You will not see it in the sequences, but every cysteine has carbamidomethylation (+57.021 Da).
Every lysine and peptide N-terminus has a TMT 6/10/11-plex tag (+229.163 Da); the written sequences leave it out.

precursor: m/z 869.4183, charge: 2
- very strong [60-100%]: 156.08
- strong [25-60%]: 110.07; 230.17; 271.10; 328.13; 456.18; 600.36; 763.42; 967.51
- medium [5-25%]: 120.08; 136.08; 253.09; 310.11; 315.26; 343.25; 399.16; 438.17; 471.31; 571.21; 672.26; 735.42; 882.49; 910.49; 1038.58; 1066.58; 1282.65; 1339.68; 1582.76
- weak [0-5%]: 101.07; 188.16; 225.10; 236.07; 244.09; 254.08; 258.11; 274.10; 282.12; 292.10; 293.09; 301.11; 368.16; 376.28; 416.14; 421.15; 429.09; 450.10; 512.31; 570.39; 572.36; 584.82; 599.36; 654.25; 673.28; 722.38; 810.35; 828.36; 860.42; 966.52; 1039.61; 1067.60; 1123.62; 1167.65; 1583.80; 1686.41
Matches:
- LQEYFGVTDGAGDH [very strong, 99%]
PTMs: only the fixed ones | Elemental formula: C74[13C]4H113N18[15N]O26 | Backbone bonds with an ion: 13 of 13 | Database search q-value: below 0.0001 | Protein: Inosine triphosphate pyrophosphatase (Itpa, D3ZW55) | Taxon: Rattus norvegicus | Residues whose order the peaks leave open: none
Explained peaks: 101.07 = immonium Q, 110.07 = immonium H, 120.08 = immonium F, 136.08 = immonium Y, 156.08 = y1, 230.17 = whole tag, 244.09 = int DGA, 253.09 = y2-H2O, 258.11 = int QE, 271.10 = y2, 274.10 = int TDG, 301.11 = int DGAG, 310.11 = y3-H2O, 315.26 = a1, 328.13 = y3, 343.25 = b1, 368.16 = int YFG, 399.16 = y4, 438.17 = y5-H2O, 456.18 = y5, 471.31 = b2, 571.21 = y6, 572.36 = a3, 600.36 = b3, 654.25 = y7-H2O, 672.26 = y7, 735.42 = a4, 763.42 = b4, 882.49 = a5, 910.49 = b5, 967.51 = b6, 1038.58 = a7, 1066.58 = b7, 1282.65 = b9, 1339.68 = b10, 1582.76 = b13

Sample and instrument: Sampled organism(s): Rattus norvegicus. The sample: strain: INS-1E; material: cell lysate; medium: Krebs-Ringer bicarbonate HEPES buffer; multiplexed conditions: high glucose 16.7 mM and low glucose 2.5 mM at 5, 30 and 60 min. Digestion protease: trypsin. Acquisition instrument: LTQ Orbitrap Elite.